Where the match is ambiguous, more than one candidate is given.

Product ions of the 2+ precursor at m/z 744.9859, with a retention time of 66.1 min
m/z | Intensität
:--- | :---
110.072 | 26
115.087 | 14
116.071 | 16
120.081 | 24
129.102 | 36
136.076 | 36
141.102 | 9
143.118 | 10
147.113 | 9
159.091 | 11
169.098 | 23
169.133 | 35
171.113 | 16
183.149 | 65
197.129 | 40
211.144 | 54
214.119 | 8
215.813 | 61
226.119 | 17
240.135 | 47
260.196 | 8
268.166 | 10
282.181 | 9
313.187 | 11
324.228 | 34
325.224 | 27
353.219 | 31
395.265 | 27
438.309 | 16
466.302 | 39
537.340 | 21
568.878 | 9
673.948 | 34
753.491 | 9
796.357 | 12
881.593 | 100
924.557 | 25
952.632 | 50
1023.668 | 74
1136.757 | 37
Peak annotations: 115.087 -> a2, 129.102 -> y1-H2O, 141.102 -> int(AP-CO), 147.113 -> y1, 169.098 -> int(AP), 183.149 -> int(PI-CO), 211.144 -> int(PI), 240.135 -> b3, 260.196 -> y2, 282.181 -> int(API), 324.228 -> int(PIL), 325.224 -> a4, 353.219 -> b4, 395.265 -> int(APIL), 438.309 -> a5, 466.302 -> b5, 537.340 -> b6, 568.878 -> y11++, 673.948 -> y13++, 881.593 -> y8, 952.632 -> y9, 1023.668 -> y10, 1136.757 -> y11
Assignment: AAPILAAPAARLLLK 99%
Modified residues: none | Formula: C70H125N19O16 | Share of listed intensity explained: 68% | Backbone bonds with an ion: 8 of 14 | Protein: Uncharacterized protein (HERILL_LOCUS5691, A0A7R8ULH2) | Position in protein: 95-109 | Order not shown by the fragments: P8-L13

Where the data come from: The origin of the sample is Hermetia illucens. Recorded for this sample: material: whole larvae; time: fifth-instar larvae, 24 h after challenge; treatment: untreated control; extract: 8 M urea lysate, ultrafiltration filtrate (peptides). Proteolytic digestion was not part of the sample preparation. Measured on Q Exactive HF-X (HCD).